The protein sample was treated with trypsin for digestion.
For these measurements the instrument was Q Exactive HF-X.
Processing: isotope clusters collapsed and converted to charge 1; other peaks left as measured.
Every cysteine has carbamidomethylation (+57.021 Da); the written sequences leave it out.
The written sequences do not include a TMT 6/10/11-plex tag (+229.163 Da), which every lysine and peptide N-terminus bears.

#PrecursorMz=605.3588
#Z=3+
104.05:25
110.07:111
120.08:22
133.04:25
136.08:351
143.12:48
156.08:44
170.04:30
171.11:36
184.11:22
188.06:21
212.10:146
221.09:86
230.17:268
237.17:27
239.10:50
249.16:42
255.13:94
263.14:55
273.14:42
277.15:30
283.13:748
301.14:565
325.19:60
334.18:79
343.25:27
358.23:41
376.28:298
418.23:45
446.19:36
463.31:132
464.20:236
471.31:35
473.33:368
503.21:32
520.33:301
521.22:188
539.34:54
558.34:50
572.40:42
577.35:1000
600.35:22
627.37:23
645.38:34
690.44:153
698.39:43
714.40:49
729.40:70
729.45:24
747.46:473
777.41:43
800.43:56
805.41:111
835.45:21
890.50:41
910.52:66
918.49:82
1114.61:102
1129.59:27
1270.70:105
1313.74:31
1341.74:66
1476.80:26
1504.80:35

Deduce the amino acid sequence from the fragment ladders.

From precursor m/z 605.3588 and charge 3+, the neutral mass comes to 1813.055 Da.

y series, C-terminal residue first, counted from water plus a proton (19.018):
y1 376.28: +357.26 = K(+229.16)
y2 473.33: +97.05 = P
y3 572.40: +99.07 = V
Between the last y ion and the whole peptide (MH+): 1241.66 = a gap of unknown composition

b ions: N-terminus first, starting mass one proton (1.007):
b1 358.23: +357.22 = Q with the terminal +229.16
b2 471.31: +113.08 = L/I
b3 558.34: +87.03 = S
b4 645.38: +87.04 = S
b5 805.41: +160.03 = C(+57.02)
b6 918.49: +113.08 = L/I
b8 1129.59: +211.10 = possibly N + P
b10 1341.74: +212.15 = possibly L/I + V
Last b ion to MH+ minus water: 454.31 = possibly K(+229.16) + P

Between the cleavages of b 1129.59 and y 572.40, by the precursor mass: 113.08 = L/I

Reading, N- to C-terminus: QLSSCL[211.10]LVPK (unresolved stretches are given as masses). L = Leu or Ile.

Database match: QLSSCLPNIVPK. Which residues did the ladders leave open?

Gap 211.10 -> PN (211.096)
The whole peptide comes to 1813.054 Da, against 1813.055 measured.

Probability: 0.99
Ion assignments:
m/z 133.04: immonium C(cam)
m/z 230.17: whole tag
m/z 237.17: y2(2+)
m/z 358.23: b1
m/z 376.28: y1
m/z 471.31: b2
m/z 473.33: y2
m/z 558.34: b3
m/z 572.40: y3
m/z 627.37: b4-H2O
m/z 645.38: b4
m/z 777.41: a5
m/z 805.41: b5
m/z 890.50: a6
m/z 918.49: b6
m/z 1129.59: b8
m/z 1313.74: a10
m/z 1341.74: b10